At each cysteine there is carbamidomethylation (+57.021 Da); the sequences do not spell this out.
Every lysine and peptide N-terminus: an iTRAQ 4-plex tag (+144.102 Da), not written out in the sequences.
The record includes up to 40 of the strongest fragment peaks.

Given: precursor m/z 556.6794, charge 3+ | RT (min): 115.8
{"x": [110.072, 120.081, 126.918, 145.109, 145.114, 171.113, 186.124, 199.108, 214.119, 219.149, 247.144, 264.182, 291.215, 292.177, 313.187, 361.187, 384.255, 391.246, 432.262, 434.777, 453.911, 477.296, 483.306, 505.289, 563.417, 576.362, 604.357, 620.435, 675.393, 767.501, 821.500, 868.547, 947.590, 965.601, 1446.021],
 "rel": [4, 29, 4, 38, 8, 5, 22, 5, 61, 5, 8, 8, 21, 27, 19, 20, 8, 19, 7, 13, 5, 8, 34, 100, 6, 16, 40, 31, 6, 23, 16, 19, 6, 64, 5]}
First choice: FVNVVPTFGKK
Confidence: high, 99%
Lower-ranked matches: -
PTMs: only the fixed ones; Molecular formula: C72[13C]9H130N17[15N]3O17; Theoretical neutral mass: 1667.0136 Da; Share of listed intensity explained: 88%; Observed mass: 1667.016 Da
Peaks accounted for: 120.081 [imm F] | 145.109 [whole tag] | 171.113 [int. PT-CO] | 186.124 [int. VN-CO] | 199.108 [int. PT] | 214.119 [int. VN] | 264.182 [a1] | 291.215 [y1] | 292.177 [b1] | 313.187 [int. VNV] | 384.255 [y4++] | 391.246 [b2] | 434.777 [y5++] | 477.296 [a3] | 483.306 [y6++] | 505.289 [b3] | 563.417 [y2] | 576.362 [a4] | 604.357 [b4] | 620.435 [y3] | 675.393 [int. PTFGK] | 767.501 [y4] | 868.547 [y5] | 947.590 [y6-H2O] | 965.601 [y6]

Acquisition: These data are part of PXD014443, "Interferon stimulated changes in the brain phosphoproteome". The origin of the sample is Mus musculus. The sample: material: primary astrocytes; extract: singly phosphorylated peptides; fraction: 2. For digestion, trypsin was used. The mass spectrometer was Q Exactive.